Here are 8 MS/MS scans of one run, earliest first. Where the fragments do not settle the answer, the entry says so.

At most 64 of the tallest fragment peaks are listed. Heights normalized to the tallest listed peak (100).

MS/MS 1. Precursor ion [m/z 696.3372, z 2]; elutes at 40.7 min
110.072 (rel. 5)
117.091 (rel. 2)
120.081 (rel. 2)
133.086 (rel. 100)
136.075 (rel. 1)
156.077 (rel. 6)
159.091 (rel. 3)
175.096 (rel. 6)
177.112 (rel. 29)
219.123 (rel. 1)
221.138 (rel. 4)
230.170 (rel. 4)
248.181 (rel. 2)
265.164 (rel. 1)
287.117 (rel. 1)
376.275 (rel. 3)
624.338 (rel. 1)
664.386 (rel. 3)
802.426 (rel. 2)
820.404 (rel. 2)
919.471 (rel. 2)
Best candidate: [TMT6plex]-GQEFEVWMH
Chance of being right: 85%
Not ruled out: -
Precursor error: +4.0 ppm
Bond coverage: 4 of 8
Protein match: PilZ domain-containing protein (DQK91_14570, A0A6P1ZFC7)
Cleavage: one end was not made by the enzyme
Fragment matches: 156.077: y1 +H | 287.117: y2 +M | 820.404: b5 | 919.471: b6 +V | 110.072: immonium H | 120.081: immonium F | 159.091: immonium W | 230.170: whole tag

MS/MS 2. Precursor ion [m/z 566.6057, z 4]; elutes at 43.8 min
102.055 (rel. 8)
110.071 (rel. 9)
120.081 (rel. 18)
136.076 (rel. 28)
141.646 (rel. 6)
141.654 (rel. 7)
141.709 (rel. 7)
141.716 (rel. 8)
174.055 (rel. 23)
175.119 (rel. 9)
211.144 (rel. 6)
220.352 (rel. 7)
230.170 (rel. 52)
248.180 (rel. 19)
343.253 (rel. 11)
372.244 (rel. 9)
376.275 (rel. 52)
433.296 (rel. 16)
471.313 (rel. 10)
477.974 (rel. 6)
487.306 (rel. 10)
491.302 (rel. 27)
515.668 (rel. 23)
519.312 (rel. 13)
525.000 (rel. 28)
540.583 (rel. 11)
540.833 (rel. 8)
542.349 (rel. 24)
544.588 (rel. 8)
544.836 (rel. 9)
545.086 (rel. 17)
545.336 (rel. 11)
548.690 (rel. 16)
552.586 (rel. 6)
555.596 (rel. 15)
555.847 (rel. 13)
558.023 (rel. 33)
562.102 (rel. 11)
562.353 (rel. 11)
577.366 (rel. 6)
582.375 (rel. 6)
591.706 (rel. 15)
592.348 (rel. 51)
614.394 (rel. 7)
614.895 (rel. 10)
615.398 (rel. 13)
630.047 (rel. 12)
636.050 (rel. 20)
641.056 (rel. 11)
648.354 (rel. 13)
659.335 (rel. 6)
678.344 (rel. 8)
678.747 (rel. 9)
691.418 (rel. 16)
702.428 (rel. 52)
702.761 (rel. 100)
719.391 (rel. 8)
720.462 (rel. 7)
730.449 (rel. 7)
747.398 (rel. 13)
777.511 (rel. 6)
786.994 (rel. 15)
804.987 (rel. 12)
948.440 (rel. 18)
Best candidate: no reliable match

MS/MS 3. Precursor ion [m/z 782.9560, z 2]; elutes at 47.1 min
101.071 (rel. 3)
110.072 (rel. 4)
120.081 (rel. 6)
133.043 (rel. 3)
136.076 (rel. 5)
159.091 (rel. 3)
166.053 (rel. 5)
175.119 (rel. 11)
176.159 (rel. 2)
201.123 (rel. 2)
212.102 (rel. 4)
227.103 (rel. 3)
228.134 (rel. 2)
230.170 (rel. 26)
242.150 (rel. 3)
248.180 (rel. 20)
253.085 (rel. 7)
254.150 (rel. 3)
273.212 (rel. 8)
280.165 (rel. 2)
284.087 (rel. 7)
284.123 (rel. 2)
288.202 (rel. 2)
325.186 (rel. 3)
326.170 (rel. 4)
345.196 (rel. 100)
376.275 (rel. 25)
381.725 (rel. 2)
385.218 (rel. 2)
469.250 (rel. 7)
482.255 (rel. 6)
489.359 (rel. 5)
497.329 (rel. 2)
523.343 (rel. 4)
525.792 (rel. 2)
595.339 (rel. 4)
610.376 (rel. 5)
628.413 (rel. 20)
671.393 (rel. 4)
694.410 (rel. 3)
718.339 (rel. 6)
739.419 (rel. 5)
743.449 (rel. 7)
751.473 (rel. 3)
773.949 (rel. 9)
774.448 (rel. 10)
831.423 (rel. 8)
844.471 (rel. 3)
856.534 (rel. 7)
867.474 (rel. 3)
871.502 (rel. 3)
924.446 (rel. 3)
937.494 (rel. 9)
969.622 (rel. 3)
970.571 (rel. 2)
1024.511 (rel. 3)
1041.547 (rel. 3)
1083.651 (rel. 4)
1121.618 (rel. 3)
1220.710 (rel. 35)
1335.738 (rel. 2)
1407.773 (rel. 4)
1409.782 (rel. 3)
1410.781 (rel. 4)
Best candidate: [TMT6plex]-N[Deamidated]HLVQDILNLR
Chance of being right: 99%
Not ruled out: -
Precursor error: +2.5 ppm
Bond coverage: 8 of 10
Fragment matches: 175.119: y1 +R | 288.202: y2 +L | 628.413: y5 +ILN | 871.502: y7 +QD | 970.571: y8 +V | 1083.651: y9 +L | 1220.710: y10 +H | 345.196: b1 +[TMT6plex]-N[Deamidated] | 482.255: b2 +H | 595.339: b3 +L | 694.410: b4 +V | 937.494: b6 +QD | 469.250: b6^2+ | 525.792: b7^2+ +I | 385.218: y3-17 | 773.949: prec-18^2+ | 774.448: prec-17^2+ | 228.134: int VQ | 101.071: immonium Q | 110.072: immonium H | 230.170: whole tag

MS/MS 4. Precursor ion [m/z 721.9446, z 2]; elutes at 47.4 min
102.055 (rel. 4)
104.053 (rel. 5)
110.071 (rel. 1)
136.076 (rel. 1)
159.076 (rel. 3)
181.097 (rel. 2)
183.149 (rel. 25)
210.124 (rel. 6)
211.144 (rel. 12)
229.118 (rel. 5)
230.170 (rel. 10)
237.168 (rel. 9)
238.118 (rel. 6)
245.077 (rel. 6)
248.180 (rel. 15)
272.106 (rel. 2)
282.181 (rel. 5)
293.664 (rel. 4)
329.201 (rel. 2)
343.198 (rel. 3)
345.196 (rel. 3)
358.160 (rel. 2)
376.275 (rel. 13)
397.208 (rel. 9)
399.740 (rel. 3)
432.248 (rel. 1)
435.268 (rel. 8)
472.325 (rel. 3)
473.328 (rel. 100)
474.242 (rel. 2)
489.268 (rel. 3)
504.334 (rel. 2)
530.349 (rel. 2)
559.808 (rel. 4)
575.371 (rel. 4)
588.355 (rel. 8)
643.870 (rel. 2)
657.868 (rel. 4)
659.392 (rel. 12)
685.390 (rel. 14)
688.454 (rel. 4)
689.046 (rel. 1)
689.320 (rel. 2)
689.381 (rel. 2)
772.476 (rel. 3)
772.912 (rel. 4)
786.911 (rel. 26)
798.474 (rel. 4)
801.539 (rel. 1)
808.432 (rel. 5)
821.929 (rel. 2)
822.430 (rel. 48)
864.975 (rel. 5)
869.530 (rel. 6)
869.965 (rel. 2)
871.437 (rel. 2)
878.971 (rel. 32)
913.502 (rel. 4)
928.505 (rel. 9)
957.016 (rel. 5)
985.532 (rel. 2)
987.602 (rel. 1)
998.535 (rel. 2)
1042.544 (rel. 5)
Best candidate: TAIGLDAILAQK[TMT6plex]
Chance of being right: 90%
Not ruled out: -
Precursor error: +2.7 ppm
Bond coverage: 7 of 11
Protein match: ATP synthase subunit alpha (atpA, A0A6P1ZNI9)
Fragment matches: 376.275: y1 +K[TMT6plex] | 504.334: y2 +Q | 575.371: y3 +A | 688.454: y4 +L | 801.539: y5 +I | 987.602: y7 +DA | 343.198: b4 | 230.170: whole tag

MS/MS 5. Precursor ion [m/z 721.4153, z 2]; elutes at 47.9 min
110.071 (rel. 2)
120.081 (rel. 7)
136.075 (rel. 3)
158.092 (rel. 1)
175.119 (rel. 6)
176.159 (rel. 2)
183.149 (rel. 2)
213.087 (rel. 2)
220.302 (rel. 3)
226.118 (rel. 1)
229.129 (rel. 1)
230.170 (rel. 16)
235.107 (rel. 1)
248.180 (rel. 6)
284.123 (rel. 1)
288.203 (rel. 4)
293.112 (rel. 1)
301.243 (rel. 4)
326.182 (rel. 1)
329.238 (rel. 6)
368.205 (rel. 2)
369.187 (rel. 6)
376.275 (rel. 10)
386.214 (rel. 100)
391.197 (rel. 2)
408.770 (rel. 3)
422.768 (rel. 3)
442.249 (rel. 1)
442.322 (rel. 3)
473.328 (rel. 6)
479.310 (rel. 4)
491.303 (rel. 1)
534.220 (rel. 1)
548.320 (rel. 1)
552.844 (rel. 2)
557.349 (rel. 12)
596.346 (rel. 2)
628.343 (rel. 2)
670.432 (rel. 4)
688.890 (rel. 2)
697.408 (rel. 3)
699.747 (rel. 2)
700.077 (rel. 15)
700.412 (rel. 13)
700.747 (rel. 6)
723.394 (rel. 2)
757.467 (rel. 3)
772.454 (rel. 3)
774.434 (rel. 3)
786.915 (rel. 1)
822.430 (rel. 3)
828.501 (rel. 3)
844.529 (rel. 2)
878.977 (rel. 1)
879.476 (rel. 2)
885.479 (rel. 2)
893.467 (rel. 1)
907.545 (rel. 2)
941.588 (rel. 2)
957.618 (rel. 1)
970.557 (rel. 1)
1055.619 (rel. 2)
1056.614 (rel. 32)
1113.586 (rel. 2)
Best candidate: [TMT6plex]-VLDLSALDPGGR
Chance of being right: 99%
Not ruled out: -
Precursor error: +1.5 ppm
Bond coverage: 9 of 11
Cleavage: one end was not made by the enzyme
Fragment matches: 175.119: y1 +R | 386.214: y4 +PGG | 885.479: y9 | 1113.586: y11 +LD | 329.238: b1 +[TMT6plex]-V | 442.322: b2 +L | 557.349: b3 +D | 670.432: b4 +L | 757.467: b5 +S | 828.501: b6 +A | 941.588: b7 +L | 1056.614: b8 +D | 158.092: y1-17 | 368.205: y4-18 | 369.187: y4-17 | 301.243: a1 | 213.087: int DP | 230.170: whole tag

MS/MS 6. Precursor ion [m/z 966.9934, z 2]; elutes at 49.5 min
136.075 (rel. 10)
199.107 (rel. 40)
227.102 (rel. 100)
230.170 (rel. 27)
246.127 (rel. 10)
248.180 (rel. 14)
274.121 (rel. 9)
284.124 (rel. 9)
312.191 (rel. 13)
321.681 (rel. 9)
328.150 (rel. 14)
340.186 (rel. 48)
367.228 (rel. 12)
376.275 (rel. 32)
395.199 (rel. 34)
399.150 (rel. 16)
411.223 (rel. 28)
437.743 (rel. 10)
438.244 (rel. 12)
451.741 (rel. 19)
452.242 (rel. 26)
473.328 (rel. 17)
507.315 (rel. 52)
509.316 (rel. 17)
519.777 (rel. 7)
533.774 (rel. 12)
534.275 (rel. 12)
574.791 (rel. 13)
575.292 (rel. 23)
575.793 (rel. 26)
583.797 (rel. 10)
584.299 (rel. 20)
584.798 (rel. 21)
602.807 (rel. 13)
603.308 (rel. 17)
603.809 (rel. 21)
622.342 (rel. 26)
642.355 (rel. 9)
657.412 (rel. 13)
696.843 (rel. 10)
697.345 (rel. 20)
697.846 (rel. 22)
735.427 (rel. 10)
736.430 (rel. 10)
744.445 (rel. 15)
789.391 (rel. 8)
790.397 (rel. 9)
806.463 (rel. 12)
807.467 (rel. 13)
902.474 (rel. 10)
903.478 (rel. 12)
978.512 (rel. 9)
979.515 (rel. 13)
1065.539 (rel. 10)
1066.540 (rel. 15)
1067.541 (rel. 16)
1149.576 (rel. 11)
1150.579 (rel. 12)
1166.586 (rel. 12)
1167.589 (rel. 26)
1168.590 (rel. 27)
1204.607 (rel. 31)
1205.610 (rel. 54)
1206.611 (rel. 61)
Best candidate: [TMT6plex]-TNVISPEELTDVC[Carbamidomethyl]LN
Chance of being right: 45%
Not ruled out: -
Fragment matches: 657.412: b4 | 744.445: b5 +S | 230.170: whole tag

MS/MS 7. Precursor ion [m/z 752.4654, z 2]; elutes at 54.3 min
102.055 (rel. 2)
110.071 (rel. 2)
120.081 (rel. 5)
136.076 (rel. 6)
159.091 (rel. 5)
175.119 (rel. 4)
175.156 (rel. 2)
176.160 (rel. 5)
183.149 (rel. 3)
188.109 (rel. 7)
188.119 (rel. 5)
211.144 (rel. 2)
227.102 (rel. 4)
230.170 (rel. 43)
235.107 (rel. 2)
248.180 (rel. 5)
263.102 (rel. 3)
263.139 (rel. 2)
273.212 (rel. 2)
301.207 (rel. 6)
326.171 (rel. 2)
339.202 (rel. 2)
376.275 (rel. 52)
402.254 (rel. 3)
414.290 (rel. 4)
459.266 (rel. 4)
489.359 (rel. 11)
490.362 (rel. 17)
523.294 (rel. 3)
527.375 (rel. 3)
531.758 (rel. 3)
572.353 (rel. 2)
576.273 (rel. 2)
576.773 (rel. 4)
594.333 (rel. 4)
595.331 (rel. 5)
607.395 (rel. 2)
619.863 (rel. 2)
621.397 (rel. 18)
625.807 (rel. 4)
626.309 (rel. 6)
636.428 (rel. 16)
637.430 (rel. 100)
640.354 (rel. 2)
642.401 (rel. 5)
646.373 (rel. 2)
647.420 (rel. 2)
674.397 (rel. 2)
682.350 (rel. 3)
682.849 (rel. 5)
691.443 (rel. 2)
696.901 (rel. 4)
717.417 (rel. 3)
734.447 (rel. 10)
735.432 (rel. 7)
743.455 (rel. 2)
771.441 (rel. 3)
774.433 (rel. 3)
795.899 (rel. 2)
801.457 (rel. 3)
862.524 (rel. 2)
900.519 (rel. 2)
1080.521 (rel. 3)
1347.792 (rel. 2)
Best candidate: [TMT6plex]-ALLDEIK[TMT6plex]PF
Chance of being right: 70%
Not ruled out: -
Fragment matches: 263.139: y2 +PF | 862.524: y5 +EIK[TMT6plex] | 301.207: b1 +[TMT6plex]-A | 414.290: b2 +L | 527.375: b3 +L | 642.401: b4 +D | 771.441: b5 +E | 621.397: b7^2+ +IK[TMT6plex] | 273.212: a1 | 743.455: prec-18^2+ | 102.055: immonium E | 120.081: immonium F | 230.170: whole tag

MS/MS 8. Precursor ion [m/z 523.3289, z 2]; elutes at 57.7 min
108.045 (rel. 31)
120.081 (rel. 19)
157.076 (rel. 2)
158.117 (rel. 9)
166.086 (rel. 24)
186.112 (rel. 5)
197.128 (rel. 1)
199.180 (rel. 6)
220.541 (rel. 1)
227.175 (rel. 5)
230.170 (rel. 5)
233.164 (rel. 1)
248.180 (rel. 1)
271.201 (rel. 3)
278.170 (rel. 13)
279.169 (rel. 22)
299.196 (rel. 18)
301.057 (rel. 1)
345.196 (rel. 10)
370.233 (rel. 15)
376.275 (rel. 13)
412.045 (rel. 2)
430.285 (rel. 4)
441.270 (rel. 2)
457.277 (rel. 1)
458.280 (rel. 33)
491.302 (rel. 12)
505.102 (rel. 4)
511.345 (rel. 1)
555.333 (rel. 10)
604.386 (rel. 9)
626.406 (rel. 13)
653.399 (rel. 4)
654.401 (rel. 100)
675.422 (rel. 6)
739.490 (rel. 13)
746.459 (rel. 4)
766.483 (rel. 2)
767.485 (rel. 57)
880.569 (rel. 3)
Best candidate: [TMT6plex]-DLPVILF
Chance of being right: 99%
Not ruled out: -
Precursor error: +1.0 ppm
Bond coverage: 6 of 6
Cleavage: one end was not made by the enzyme
Fragment matches: 166.086: y1 +F | 279.169: y2 +L | 345.196: b1 +[TMT6plex]-D | 458.280: b2 +L | 555.333: b3 +P | 654.401: b4 +V | 767.485: b5 +I | 880.569: b6 +L | 430.285: a2 | 626.406: a4 | 739.490: a5 | 197.128: int PV | 199.180: int IL-28 | 227.175: int IL | 120.081: immonium F | 230.170: whole tag

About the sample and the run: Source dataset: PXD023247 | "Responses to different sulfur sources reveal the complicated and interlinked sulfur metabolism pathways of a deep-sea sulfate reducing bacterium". Species of origin: Oceanidesulfovibrio marinus. Protease: trypsin. Mass spectrometer Q Exactive Plus, fragmentation HCD.